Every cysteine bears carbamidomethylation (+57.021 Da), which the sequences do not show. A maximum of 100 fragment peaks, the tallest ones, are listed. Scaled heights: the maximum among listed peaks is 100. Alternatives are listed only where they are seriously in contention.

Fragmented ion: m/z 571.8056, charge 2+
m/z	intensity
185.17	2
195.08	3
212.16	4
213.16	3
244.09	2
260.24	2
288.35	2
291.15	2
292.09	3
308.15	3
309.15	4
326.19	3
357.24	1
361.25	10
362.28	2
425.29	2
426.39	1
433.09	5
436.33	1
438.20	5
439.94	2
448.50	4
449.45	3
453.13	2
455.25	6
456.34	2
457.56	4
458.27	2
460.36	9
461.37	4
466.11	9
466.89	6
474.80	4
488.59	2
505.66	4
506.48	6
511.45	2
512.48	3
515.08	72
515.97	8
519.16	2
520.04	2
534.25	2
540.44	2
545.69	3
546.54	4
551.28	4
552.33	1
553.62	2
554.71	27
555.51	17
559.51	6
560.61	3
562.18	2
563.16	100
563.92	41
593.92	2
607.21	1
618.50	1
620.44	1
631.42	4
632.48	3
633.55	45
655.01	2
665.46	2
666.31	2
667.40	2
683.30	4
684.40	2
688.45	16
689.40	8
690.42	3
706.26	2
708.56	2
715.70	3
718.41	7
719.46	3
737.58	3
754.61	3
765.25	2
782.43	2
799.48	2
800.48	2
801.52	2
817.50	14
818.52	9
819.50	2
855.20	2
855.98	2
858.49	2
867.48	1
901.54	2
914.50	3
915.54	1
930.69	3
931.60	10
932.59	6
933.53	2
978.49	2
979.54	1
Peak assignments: {"b_2-NH3": 195.08, "b_2": 212.16, "b_3-H2O": 308.15, "b_3-NH3": 309.15, "b_3": 326.19, "y_3": 361.25, "y_3 isotope": 362.28, "b_4-NH3": 438.20, "b_4": 455.25, "b_4 isotope": 456.34, "y_4": 460.36, "y_4 isotope": 461.37, "y_8++": 466.11, "y_9++": 515.08, "b_5-NH3": 551.28, "b_5-NH3 isotope": 552.33, "p-H2O++": 563.16, "b_6": 683.30, "b_6 isotope": 684.40, "y_6": 688.45, "y_6 isotope": 689.40, "y_7-H2O": 799.48, "y_7": 817.50, "y_7 isotope": 818.52, "y_8-NH3": 914.50, "y_8-NH3 isotope": 915.54, "y_8": 931.60, "y_8 isotope": 932.59}
Candidate: NPNELDVTIK
P(correct): 0.99
PTMs: none; Monoisotopic mass: 1141.5979 Da; Precursor error: -1.1 ppm; Backbone bonds with an ion: 6 of 9; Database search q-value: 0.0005; Protein match: S1 motif domain-containing protein (CHLRE_09g403182v5, A0A2K3DF59); Position in protein: 1492-1501; Species: Chlamydomonas reinhardtii; Observed mass: 1141.597 Da; Residues the ladder does not order: L5-D6, T8-K10

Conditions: The sample was prepared from Chlamydomonas reinhardtii. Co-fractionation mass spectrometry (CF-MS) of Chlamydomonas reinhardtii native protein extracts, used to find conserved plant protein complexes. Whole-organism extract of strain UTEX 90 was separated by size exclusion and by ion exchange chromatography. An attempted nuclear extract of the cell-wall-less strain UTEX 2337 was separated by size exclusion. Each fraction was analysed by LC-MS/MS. Sample details: run type: fraction series; strain: UTEX 2337 (cell wall-less); material: whole cells; extract: nuclear extract (CelLytic PN kit); method: size exclusion fractionation (BioSep-SEC-s4000), Orbitrap Fusion; fraction: 27. The enzyme used for digestion was trypsin. Fragments were measured at unit resolution, so match them within 0.5 m/z.